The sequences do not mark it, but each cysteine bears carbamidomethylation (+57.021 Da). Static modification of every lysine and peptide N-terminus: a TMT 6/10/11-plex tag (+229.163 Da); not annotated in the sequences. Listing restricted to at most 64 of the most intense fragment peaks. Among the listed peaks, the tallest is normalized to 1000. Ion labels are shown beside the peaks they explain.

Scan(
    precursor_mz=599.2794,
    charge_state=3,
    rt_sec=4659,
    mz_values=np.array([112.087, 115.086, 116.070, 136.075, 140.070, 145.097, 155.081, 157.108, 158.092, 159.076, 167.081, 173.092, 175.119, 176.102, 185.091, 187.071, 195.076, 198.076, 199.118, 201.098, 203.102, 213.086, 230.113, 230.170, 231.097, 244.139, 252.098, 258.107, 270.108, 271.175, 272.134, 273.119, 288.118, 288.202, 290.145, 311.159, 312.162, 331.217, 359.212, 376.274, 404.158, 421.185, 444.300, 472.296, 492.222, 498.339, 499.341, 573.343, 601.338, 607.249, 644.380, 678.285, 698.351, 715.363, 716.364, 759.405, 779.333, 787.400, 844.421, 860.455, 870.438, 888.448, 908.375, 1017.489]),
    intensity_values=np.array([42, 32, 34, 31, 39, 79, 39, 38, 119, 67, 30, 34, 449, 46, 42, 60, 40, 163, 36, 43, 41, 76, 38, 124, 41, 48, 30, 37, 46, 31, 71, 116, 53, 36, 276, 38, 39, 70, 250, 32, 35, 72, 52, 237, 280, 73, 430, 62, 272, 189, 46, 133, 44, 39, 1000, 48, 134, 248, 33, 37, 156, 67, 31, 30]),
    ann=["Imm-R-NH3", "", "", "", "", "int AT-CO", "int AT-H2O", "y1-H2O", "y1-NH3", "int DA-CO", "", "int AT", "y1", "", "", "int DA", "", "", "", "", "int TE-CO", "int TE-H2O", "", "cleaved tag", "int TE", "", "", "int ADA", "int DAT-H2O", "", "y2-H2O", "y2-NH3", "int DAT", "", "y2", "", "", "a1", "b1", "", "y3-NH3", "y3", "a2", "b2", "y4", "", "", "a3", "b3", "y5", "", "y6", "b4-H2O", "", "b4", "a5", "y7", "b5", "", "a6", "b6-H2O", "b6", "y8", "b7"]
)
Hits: {"ELEDATETADAMN[+0.9840]R": "99%"}
Error: +1.1 ppm; Share of listed intensity explained: 78%; Bond coverage: 13 of 13; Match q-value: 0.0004; From protein: Myosin-9 (MYH9, P35579); Residues: 1899-1912; Species: Homo sapiens

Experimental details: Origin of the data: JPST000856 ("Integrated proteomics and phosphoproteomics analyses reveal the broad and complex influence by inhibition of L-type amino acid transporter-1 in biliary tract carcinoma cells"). The sample under study is from Homo sapiens. Experimental condition: strain: KKU-100; material: biliary tract cancer cells; extract: whole proteome. The digesting enzyme was trypsin. Run on Q Exactive.